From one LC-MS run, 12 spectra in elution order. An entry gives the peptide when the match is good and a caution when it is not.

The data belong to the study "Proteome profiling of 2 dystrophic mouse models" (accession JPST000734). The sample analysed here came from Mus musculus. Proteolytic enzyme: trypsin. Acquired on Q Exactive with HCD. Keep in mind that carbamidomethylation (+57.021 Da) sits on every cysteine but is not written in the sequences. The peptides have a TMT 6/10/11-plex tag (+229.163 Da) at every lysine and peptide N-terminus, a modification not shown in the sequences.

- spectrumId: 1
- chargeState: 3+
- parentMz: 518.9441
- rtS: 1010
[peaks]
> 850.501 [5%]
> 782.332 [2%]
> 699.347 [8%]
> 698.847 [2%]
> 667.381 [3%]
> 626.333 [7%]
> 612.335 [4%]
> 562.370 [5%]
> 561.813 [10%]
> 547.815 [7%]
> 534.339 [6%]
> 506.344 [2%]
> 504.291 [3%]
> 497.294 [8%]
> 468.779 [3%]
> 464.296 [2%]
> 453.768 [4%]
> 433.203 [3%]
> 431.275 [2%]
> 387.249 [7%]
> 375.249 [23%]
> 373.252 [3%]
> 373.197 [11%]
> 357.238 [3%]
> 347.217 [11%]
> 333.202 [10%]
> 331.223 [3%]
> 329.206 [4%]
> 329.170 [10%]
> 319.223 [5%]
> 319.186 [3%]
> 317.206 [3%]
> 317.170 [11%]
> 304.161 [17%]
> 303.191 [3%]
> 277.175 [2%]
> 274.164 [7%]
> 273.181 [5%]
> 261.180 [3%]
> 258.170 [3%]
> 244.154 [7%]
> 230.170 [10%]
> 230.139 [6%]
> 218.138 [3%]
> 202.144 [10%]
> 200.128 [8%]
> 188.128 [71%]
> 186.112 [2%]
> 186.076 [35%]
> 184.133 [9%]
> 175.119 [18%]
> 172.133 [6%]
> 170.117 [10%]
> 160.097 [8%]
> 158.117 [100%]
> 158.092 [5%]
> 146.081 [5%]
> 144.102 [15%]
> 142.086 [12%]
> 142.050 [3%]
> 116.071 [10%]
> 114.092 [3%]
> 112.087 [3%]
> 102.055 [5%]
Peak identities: {"175.119": "y1 +R", "304.161": "y2 +E", "433.203": "y3 +E", "782.332": "y6 +YGE", "387.249": "b3^2+ +GKE", "468.779": "b4^2+ +Y", "497.294": "b5^2+ +G", "561.813": "b6^2+ +E", "626.333": "b7^2+ +E", "158.092": "y1-NH3", "102.055": "immonium E", "112.087": "immonium R-NH3", "230.170": "intact tag"}
Proposed peptide: GKEYGEEER - 0.90
Error: +0.9 ppm; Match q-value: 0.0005; Measured neutral mass: 1553.810 Da; Order taken from the database: G1-E3

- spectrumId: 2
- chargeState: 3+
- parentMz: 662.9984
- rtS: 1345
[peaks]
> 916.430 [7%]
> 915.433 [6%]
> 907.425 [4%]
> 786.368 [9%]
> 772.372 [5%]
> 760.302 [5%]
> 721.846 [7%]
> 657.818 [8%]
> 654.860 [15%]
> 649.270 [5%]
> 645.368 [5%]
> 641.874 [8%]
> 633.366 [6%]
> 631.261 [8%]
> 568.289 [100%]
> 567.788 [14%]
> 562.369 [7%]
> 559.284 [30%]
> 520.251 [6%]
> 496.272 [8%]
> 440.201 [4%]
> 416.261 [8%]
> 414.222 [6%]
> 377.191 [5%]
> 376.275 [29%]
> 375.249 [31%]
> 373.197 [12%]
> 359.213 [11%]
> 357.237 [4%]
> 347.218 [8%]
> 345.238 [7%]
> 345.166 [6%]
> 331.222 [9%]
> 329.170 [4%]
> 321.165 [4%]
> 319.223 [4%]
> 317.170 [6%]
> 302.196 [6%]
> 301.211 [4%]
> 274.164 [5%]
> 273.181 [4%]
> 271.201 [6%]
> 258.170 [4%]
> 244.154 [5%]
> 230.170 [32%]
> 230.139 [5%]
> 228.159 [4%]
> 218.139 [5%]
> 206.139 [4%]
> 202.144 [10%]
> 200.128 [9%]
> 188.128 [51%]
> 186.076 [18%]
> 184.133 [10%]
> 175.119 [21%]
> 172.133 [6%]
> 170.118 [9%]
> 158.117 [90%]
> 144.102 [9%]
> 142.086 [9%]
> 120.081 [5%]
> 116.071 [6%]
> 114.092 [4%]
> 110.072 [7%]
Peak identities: {"175.119": "y1 +R", "416.261": "y3 +IQ", "359.213": "b1 +E", "496.272": "b2 +H", "520.251": "b6^2+", "657.818": "b8^2+ +FQ", "721.846": "b9^2+ +Q", "786.368": "b10^2+ +E", "110.072": "immonium H", "120.081": "immonium F", "230.170": "intact tag"}
Proposed peptide: EHEREEFQQEIQR - 0.90
Error: -1.2 ppm; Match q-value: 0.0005; Measured neutral mass: 1985.973 Da; Order taken from the database: E3-E6, F7-Q8, I11-Q12

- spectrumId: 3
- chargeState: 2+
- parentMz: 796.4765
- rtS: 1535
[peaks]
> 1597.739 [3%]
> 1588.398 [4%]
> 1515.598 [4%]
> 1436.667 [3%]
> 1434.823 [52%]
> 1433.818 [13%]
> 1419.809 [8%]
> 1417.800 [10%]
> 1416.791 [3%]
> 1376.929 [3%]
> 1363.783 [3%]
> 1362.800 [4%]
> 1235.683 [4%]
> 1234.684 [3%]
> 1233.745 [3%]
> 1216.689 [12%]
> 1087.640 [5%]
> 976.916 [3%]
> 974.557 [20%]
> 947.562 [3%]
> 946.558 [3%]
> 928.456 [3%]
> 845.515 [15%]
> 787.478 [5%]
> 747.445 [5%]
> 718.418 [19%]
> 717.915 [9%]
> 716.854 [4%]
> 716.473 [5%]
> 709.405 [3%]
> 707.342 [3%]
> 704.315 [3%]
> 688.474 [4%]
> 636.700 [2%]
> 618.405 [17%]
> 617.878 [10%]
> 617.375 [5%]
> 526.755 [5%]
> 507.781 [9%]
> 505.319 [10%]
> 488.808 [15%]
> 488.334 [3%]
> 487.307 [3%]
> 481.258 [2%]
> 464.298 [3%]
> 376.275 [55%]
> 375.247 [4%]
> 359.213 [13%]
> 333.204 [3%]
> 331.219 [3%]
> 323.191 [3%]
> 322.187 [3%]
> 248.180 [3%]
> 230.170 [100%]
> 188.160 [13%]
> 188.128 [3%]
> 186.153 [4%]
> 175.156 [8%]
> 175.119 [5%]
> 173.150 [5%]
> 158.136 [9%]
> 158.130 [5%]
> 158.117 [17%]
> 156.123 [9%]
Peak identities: {"376.275": "y1 +K", "505.319": "y2 +E", "618.405": "y3 +L", "747.445": "y4 +E", "1233.745": "y6 +KE", "617.375": "y6^2+", "359.213": "b1 +E", "716.473": "b2 +K", "845.515": "b3 +E", "974.557": "b4 +E", "1087.640": "b5 +L", "1216.689": "b6 +E", "487.307": "y2-H2O", "331.219": "a1", "688.474": "a2", "946.558": "a4", "787.478": "p-H2O^2+", "230.170": "intact tag", "947.562": "a4 M+1"}
Proposed peptide: EKEELEK - 0.90; or EKEEIEK - 0.05
Leucine and isoleucine cannot be told apart here.
Error: -3.3 ppm; Measured neutral mass: 1590.938 Da; Order taken from the database: none

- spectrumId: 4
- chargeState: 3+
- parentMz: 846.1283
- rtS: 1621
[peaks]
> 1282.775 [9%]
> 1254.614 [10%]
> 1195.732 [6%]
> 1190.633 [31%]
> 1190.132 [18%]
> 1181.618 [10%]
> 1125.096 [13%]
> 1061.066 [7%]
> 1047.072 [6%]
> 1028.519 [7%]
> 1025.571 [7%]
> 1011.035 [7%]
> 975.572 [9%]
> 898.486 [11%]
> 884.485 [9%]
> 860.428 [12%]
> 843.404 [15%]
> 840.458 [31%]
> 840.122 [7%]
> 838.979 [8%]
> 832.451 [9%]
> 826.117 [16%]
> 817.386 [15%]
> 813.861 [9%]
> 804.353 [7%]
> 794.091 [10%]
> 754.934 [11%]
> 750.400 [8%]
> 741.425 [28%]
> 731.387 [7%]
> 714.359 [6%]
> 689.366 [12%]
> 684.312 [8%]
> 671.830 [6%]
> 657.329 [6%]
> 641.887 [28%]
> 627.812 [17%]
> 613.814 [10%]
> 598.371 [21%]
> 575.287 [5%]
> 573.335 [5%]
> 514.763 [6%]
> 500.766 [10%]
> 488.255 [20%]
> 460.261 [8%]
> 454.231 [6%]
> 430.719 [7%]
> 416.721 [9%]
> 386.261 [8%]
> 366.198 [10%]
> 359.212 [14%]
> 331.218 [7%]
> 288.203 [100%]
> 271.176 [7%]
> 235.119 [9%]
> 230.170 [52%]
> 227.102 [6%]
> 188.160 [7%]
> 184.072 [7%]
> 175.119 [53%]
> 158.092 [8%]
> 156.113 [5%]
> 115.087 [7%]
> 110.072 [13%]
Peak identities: {"175.119": "y1 +R", "288.203": "y2 +I", "573.335": "y5 +GVE", "741.425": "y7 +PA", "1195.732": "y9 +PK", "598.371": "y9^2+", "1282.775": "y10 +S", "641.887": "y10^2+", "754.934": "y12^2+ +PE", "838.979": "y14^2+ +PA", "359.212": "b1 +E", "488.255": "b2 +E", "575.287": "b3 +S", "731.387": "b4 +R", "366.198": "b4^2+", "860.428": "b5 +E", "430.719": "b5^2+", "1028.519": "b7 +PA", "514.763": "b7^2+", "1254.614": "b9 +PE", "627.812": "b9^2+", "898.486": "b12^2+ +SPK", "1011.035": "b15^2+ +PAG", "1125.096": "b17^2+ +VE", "158.092": "y1-NH3", "271.176": "y2-NH3", "714.359": "b4-NH3", "843.404": "b5-NH3", "331.218": "a1", "460.261": "a2", "840.122": "p-H2O^3+", "840.458": "p-NH3^3+", "227.102": "int. EP", "454.231": "int. PAGVE", "230.170": "intact tag"}
Proposed peptide: EESREPAPESPKPAGVEIR - 0.99
Error: -2.7 ppm; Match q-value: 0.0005; Measured neutral mass: 2535.363 Da; Order taken from the database: P6-A7, P8-E9, P11-K12, P13-A14, V16-E17

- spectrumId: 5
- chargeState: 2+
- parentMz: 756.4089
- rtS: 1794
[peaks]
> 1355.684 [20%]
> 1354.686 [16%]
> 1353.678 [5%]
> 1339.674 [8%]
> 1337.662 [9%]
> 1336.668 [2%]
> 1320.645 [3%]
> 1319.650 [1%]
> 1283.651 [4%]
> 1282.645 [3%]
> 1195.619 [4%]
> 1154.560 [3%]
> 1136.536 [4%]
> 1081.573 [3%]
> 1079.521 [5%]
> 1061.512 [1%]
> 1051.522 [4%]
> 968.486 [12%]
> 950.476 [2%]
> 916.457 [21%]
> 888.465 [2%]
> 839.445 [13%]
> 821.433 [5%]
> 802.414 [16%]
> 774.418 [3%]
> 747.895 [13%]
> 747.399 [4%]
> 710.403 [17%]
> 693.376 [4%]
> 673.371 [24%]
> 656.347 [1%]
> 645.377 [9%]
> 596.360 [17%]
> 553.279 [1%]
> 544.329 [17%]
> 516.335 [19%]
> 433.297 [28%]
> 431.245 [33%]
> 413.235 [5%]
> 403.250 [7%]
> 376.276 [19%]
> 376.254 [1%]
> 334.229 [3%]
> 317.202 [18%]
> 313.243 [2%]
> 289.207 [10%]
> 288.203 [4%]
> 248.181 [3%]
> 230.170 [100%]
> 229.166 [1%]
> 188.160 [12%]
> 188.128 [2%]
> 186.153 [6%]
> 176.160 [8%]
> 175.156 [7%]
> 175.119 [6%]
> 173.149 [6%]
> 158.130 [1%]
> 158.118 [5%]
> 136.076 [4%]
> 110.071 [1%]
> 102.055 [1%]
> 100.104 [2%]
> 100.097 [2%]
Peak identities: {"376.276": "y1 +K", "433.297": "y2 +G", "596.360": "y3 +Y", "710.403": "y4 +N", "839.445": "y5 +E", "968.486": "y6 +E", "1081.573": "y7 +L", "1195.619": "y8 +N", "317.202": "b1 +S", "431.245": "b2 +N", "544.329": "b3 +L", "673.371": "b4 +E", "802.414": "b5 +E", "916.457": "b6 +N", "1079.521": "b7 +Y", "1136.536": "b8 +G", "693.376": "y4-NH3", "821.433": "y5-H2O", "950.476": "y6-H2O", "413.235": "b2-H2O", "656.347": "b4-NH3", "1061.512": "b7-H2O", "289.207": "a1", "403.250": "a2", "516.335": "a3", "645.377": "a4", "774.418": "a5", "888.465": "a6", "1051.522": "a7", "747.399": "p-H2O^2+", "747.895": "p-NH3^2+", "102.055": "immonium E", "136.076": "immonium Y", "230.170": "intact tag"}
Proposed peptide: SNLEENYGK - 0.99
Error: -0.0 ppm; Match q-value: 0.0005; Measured neutral mass: 1510.803 Da; Order taken from the database: none

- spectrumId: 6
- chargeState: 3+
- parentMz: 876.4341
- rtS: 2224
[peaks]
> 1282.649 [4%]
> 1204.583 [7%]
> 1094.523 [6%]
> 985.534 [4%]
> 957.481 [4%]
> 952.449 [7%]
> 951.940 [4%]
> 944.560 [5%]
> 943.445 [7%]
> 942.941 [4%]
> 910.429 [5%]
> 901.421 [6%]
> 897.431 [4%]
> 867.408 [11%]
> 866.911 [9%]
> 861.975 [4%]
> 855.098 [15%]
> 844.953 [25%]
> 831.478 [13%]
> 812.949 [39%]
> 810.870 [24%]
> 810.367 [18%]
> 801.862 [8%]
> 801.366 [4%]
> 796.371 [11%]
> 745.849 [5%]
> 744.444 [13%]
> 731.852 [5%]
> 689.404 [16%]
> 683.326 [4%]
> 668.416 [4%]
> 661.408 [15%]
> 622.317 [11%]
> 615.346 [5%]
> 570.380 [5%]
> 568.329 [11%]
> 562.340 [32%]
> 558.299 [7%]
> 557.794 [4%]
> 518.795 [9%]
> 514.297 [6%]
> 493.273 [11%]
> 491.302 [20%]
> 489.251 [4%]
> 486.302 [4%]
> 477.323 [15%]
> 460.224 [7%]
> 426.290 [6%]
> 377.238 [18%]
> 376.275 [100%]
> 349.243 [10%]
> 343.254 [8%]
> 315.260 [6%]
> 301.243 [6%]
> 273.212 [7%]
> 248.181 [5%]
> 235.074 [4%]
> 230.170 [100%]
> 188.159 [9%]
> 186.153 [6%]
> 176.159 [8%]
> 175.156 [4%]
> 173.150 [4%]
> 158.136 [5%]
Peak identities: {"376.275": "y1 +K", "491.302": "y2 +D", "562.340": "y3 +A", "661.408": "y4 +V", "377.238": "b1 +F", "514.297": "b2 +H", "615.346": "b3 +T", "985.534": "b6 +VRD", "493.273": "b6^2+", "557.794": "b7^2+ +E", "622.317": "b8^2+ +E", "745.849": "b10^2+ +CS", "810.367": "b11^2+ +E", "866.911": "b12^2+ +L", "910.429": "b13^2+ +S", "744.444": "y5-CH4SO", "831.478": "y6-CH4SO", "944.560": "y7-CH4SO", "801.366": "b11-H2O^2+", "801.862": "b11-NH3^2+", "901.421": "b13-H2O^2+", "349.243": "a1", "486.302": "a2", "855.098": "p-CH4SO^3+", "230.170": "intact tag", "810.870": "b11^2+ M+1", "867.408": "b12^2+ M+1"}
Proposed peptide: FHTVRDEECSELSM(+15.99)VADK - 0.99
Error: +1.2 ppm; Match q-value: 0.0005; Measured neutral mass: 2626.280 Da; Order taken from the database: V4-D6, C9-S10

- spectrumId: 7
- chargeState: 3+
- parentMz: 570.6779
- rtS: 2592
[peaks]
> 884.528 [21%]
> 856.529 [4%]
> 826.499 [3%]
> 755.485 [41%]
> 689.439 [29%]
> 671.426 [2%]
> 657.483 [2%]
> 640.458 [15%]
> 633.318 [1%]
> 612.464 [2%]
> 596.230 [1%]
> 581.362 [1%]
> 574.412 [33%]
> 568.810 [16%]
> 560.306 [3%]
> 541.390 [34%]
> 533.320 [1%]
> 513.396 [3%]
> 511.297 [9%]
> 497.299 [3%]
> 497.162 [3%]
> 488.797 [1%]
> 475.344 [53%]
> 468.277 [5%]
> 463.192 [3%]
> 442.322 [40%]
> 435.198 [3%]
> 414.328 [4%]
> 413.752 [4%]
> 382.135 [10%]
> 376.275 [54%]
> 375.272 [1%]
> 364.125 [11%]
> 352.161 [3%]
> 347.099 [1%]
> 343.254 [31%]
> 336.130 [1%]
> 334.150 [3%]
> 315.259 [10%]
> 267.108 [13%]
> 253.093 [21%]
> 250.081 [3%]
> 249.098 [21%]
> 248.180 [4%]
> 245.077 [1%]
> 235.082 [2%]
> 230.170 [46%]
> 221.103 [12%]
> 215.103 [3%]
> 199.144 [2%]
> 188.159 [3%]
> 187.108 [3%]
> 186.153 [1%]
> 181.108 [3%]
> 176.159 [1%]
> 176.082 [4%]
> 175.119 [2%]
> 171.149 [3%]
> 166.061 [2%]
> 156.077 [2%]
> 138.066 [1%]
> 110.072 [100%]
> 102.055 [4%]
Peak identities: {"376.275": "y1 +K", "475.344": "y2 +V", "574.412": "y3 +V", "689.439": "y4 +D", "826.499": "y5 +H", "413.752": "y5^2+", "343.254": "b1 +L", "442.322": "b2 +V", "541.390": "b3 +V", "640.458": "b4 +V", "755.485": "b5 +D", "884.528": "b6 +E", "511.297": "b7^2+ +H", "568.810": "b8^2+ +D", "671.426": "y4-H2O", "315.259": "a1", "414.328": "a2", "513.396": "a3", "612.464": "a4", "856.529": "a6", "171.149": "int. VV-CO", "187.108": "int. VD-CO", "199.144": "int. VV", "215.103": "int. VD", "245.077": "int. DE", "249.098": "int. EH-H2O", "253.093": "int. HD", "267.108": "int. EH", "352.161": "int. HDV", "364.125": "int. DEH-H2O", "382.135": "int. DEH", "497.162": "int. DEHD", "102.055": "immonium E", "110.072": "immonium H", "230.170": "intact tag"}
Proposed peptide: LVVVDEHDVVK - 0.99
Error: -0.6 ppm; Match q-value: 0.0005; Measured neutral mass: 1709.012 Da; Order taken from the database: none

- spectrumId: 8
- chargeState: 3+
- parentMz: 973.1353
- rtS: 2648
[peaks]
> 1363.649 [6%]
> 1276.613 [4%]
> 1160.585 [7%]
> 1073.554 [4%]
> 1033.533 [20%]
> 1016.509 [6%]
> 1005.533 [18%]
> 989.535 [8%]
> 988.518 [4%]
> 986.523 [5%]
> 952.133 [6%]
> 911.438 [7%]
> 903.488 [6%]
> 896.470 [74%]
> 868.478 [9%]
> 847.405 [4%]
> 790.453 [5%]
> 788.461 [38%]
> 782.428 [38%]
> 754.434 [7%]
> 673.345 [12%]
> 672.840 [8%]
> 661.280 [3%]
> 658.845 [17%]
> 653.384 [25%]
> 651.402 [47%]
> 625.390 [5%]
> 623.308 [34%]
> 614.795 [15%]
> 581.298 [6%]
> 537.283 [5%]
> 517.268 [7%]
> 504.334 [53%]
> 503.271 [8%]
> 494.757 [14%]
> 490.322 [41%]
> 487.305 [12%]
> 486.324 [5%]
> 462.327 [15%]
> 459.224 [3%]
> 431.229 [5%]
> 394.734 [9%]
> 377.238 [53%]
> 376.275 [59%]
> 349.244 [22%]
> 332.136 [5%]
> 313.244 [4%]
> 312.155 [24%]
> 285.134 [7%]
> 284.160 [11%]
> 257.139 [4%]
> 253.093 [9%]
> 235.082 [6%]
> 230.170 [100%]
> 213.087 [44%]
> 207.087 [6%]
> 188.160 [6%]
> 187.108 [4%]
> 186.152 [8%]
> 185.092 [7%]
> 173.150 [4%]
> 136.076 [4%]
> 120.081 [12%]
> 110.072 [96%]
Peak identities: {"376.275": "y1 +K", "504.334": "y2 +Q", "651.402": "y3 +F", "788.461": "y4 +H", "394.734": "y4^2+", "903.488": "y5 +D", "377.238": "b1 +F", "490.322": "b2 +I", "653.384": "b3 +Y", "782.428": "b4 +E", "896.470": "b5 +N", "1033.533": "b6 +H", "517.268": "b6^2+", "623.308": "b8^2+ +PD", "672.840": "b9^2+ +V", "847.405": "b12^2+ +FSD", "486.324": "y2-H2O", "487.305": "y2-NH3", "986.523": "y6-CH4SO", "1073.554": "y7-CH4SO", "1160.585": "y8-CH4SO", "1016.509": "b6-NH3", "614.795": "b8-NH3^2+", "349.244": "a1", "462.327": "a2", "625.390": "a3", "754.434": "a4", "868.478": "a5", "1005.533": "a6", "185.092": "int. PD-CO", "213.087": "int. PD", "253.093": "int. DH", "257.139": "int. HF-CO", "285.134": "int. HF", "312.155": "int. PDV", "459.224": "int. PDVF", "661.280": "int. PDVFSD", "110.072": "immonium H", "120.081": "immonium F", "136.076": "immonium Y", "230.170": "intact tag", "673.345": "b9^2+ M+1"}
Proposed peptide: FIYENHPDVFSDSSM(+15.99)DHFQK - 0.99
Error: +1.6 ppm; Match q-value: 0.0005; Measured neutral mass: 2916.384 Da; Order taken from the database: P7-D8, F10-D12, S13-M15

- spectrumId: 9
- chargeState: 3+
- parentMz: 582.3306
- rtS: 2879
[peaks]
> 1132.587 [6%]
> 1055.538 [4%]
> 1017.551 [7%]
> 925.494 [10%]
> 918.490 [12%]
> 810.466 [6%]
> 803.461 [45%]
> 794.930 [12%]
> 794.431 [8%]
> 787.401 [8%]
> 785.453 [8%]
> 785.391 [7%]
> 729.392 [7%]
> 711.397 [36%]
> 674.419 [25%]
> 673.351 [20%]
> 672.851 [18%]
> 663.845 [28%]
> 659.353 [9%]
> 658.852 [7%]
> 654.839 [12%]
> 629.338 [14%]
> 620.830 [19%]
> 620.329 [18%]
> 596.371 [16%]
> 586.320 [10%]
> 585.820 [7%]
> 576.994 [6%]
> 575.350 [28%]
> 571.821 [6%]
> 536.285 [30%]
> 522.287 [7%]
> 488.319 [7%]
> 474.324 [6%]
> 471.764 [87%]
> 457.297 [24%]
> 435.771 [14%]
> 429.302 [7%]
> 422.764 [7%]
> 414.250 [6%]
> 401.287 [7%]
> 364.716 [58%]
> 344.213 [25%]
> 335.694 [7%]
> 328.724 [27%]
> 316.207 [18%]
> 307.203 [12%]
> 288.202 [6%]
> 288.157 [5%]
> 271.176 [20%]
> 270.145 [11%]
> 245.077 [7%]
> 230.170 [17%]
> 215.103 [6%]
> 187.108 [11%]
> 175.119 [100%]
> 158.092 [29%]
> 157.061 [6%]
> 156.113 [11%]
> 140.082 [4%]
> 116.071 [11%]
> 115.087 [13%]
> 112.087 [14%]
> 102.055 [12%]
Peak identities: {"175.119": "y1 +R", "288.202": "y2 +L", "401.287": "y3 +L", "488.319": "y4 +S", "575.350": "y5 +S", "674.419": "y6 +V", "803.461": "y7 +E", "918.490": "y8 +D", "1017.551": "y9 +V", "1132.587": "y10 +D", "344.213": "b1 +N", "457.297": "b2 +L", "307.203": "b3^2+ +R", "364.716": "b4^2+ +D", "414.250": "b5^2+ +V", "471.764": "b6^2+ +D", "536.285": "b7^2+ +E", "585.820": "b8^2+ +V", "629.338": "b9^2+ +S", "672.851": "b10^2+ +S", "729.392": "b11^2+ +L", "158.092": "y1-NH3", "271.176": "y2-NH3", "785.453": "y7-H2O", "596.371": "b3-NH3", "711.397": "b4-NH3", "810.466": "b5-NH3", "925.494": "b6-NH3", "620.329": "b9-H2O^2+", "663.845": "b10-H2O^2+", "429.302": "a2", "187.108": "int. VS", "215.103": "int. DV", "245.077": "int. DE", "270.145": "int. SSL-H2O", "288.157": "int. SSL", "102.055": "immonium E", "112.087": "immonium R-NH3", "230.170": "intact tag", "586.320": "b8^2+ M+1", "620.830": "b9-H2O^2+ M+1", "673.351": "b10^2+ M+1"}
Proposed peptide: NLRDVDEVSSLLR - 0.99
Error: +1.0 ppm; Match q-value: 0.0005; Measured neutral mass: 1743.970 Da; Order taken from the database: none

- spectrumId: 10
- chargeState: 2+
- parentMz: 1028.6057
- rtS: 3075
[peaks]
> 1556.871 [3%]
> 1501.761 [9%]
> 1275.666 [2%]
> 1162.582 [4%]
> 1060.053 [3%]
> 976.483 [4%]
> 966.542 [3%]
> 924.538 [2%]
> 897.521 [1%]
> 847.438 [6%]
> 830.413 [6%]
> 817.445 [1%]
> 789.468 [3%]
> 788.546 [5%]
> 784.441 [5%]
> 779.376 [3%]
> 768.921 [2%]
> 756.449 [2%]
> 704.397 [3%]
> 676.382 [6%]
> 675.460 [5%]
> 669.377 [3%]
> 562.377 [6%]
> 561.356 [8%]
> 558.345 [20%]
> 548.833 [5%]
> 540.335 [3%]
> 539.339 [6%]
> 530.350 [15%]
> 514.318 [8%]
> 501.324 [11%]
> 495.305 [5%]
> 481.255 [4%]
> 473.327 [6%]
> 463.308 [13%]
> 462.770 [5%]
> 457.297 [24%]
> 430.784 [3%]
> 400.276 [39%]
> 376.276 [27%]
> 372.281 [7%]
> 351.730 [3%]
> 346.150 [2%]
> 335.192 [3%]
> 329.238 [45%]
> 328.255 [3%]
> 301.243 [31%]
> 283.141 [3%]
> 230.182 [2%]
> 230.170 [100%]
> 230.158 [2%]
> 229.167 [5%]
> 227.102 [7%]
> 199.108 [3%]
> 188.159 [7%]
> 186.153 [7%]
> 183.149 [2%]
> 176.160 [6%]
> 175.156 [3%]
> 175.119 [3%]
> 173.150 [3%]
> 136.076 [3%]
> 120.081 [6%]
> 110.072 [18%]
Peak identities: {"376.276": "y1 +K", "463.308": "y2 +S", "562.377": "y3 +V", "675.460": "y4 +L", "788.546": "y5 +L", "329.238": "b1 +V", "400.276": "b2 +A", "501.324": "b3 +T", "301.243": "a1", "372.281": "a2", "473.327": "a3", "283.141": "int. PGQ", "230.170": "intact tag"}
Proposed peptide: VATPGQEGEAVLLVSK - 0.80; or VATGPQEGEAVLLVSK - 0.15
Two adjacent residues could be the other way round.
Measured neutral mass: 2055.197 Da

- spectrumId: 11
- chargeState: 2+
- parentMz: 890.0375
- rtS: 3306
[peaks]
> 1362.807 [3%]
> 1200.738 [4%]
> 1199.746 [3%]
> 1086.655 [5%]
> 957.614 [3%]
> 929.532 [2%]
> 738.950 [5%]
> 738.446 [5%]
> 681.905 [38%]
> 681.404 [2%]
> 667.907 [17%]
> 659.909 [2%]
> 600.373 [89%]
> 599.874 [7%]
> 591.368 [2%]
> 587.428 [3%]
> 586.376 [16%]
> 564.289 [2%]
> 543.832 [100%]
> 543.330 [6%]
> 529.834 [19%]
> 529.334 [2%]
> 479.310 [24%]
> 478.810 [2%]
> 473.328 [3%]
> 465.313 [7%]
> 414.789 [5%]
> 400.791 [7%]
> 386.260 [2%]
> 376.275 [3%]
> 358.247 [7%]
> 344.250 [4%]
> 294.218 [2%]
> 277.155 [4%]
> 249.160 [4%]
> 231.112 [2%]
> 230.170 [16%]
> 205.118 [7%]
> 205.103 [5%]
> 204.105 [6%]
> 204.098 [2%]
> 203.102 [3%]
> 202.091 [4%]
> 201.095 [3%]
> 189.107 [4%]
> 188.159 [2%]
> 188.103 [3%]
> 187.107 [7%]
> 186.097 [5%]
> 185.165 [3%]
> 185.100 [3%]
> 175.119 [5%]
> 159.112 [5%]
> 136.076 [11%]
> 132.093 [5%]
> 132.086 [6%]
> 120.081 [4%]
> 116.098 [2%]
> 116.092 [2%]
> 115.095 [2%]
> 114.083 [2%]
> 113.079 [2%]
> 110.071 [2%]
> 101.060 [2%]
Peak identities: {"205.118": "y2 +SV", "587.428": "b1 +K", "957.614": "b4 +QIE", "1086.655": "b5 +E", "543.832": "b5^2+", "1199.746": "b6 +L", "600.373": "b6^2+", "1362.807": "b7 +Y", "681.905": "b7^2+", "738.446": "b8^2+ +L", "187.107": "y2-H2O", "591.368": "b6-H2O^2+", "249.160": "int. LY-CO", "277.155": "int. LY", "136.076": "immonium Y", "230.170": "intact tag", "738.950": "b8^2+ M+1"}
Proposed peptide: KQIEELYLVSV - 0.99
Error: +0.5 ppm; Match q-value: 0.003; Measured neutral mass: 1778.060 Da; Order taken from the database: Q2-E4, S10-V11

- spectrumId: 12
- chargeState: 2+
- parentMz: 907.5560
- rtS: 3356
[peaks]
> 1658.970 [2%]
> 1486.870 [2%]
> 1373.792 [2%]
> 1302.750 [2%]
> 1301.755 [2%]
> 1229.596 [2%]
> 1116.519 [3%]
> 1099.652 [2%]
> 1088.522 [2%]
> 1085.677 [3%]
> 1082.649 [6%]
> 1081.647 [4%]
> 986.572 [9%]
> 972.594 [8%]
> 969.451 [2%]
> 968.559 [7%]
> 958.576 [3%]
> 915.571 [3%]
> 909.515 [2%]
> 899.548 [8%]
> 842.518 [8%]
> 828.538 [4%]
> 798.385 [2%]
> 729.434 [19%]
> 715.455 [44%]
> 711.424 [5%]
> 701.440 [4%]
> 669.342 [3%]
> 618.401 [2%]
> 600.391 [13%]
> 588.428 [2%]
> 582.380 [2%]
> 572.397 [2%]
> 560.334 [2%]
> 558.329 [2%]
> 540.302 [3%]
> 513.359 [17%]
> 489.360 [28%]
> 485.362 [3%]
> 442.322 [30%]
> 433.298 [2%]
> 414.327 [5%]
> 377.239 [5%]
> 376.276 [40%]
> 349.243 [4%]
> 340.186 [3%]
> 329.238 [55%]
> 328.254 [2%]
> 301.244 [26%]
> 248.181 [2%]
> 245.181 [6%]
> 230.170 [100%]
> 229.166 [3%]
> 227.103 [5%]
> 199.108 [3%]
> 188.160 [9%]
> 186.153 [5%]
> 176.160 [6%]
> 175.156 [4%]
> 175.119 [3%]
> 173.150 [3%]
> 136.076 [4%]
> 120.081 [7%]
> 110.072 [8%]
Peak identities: {"376.276": "y1 +K", "489.360": "y2 +L", "618.401": "y3 +E", "715.455": "y4 +P", "828.538": "y5 +L", "915.571": "y6 +S", "972.594": "y7 +G", "1085.677": "y8 +L", "1301.755": "y10 +SE", "329.238": "b1 +V", "442.322": "b2 +I", "513.359": "b3 +A", "600.391": "b4 +S", "729.434": "b5 +E", "842.518": "b6 +L", "899.548": "b7 +G", "986.572": "b8 +S", "1099.652": "b9 +L", "582.380": "b4-H2O", "711.424": "b5-H2O", "968.559": "b8-H2O", "1081.647": "b9-H2O", "301.244": "a1", "414.327": "a2", "485.362": "a3", "572.397": "a4", "701.440": "a5", "958.576": "a8", "199.108": "int. PE-CO", "227.103": "int. PE", "340.186": "int. LPE", "230.170": "intact tag", "1082.649": "b9-H2O M+1", "1302.750": "y10 M+1"}
Proposed peptide: VIASELGSLPELK - 0.99
Error: +0.4 ppm; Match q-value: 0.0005; Measured neutral mass: 1813.097 Da; Order taken from the database: none